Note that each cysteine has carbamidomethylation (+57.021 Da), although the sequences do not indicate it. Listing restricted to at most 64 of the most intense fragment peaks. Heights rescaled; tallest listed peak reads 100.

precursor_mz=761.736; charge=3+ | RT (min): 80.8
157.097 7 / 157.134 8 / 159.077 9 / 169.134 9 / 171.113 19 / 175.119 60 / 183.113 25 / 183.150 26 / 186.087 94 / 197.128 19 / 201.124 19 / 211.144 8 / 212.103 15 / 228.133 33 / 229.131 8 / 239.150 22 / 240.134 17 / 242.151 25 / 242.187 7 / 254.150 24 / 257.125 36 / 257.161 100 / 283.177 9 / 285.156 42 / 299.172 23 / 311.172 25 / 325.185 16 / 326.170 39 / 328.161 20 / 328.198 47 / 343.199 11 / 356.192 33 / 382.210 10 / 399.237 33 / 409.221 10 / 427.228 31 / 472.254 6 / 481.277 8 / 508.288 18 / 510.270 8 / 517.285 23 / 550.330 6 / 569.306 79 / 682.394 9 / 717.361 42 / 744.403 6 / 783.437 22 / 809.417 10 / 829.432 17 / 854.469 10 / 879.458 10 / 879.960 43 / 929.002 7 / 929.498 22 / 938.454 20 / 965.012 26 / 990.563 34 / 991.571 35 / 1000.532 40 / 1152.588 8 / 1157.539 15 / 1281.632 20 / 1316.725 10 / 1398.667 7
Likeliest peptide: GAGVAAVTGALGALTLQDAEGRER 0.90
Chemical formula: C95H163N31O34
Theoretical neutral mass: 2282.1979 Da
Share of listed intensity explained: 45%
Measured neutral mass: 2282.186 Da
Stretches of unproven order: G1-G3, T8-D18, A19-E20, G21-E23
Marked peaks: 257.161 [a4+]; 186.087 [b3+]; 175.119 [y1+]; 328.198 [a5+]; 717.361 [y6+]; 285.156 [b4+]; 356.192 [b5+]; 228.133 [internal AGV]; 399.237 [a6+]; 427.228 [b6+]; 242.151 [internal VAA]; 517.285 [y4+]; 299.172 [internal AGVA]; 508.288 [b7-H2O+]; 325.185 [internal TLQ-H2O]; 1157.539 [y10-NH3+]; 343.199 [internal TLQ]; 409.221 [b6-H2O+]; 879.458 [y17++]; 929.002 [y18++]

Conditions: The biological source of the sample is Microbacterium sp. Conditions of this sample: strain: HG3. Protein cleavage by trypsin. Measured on Q Exactive HF.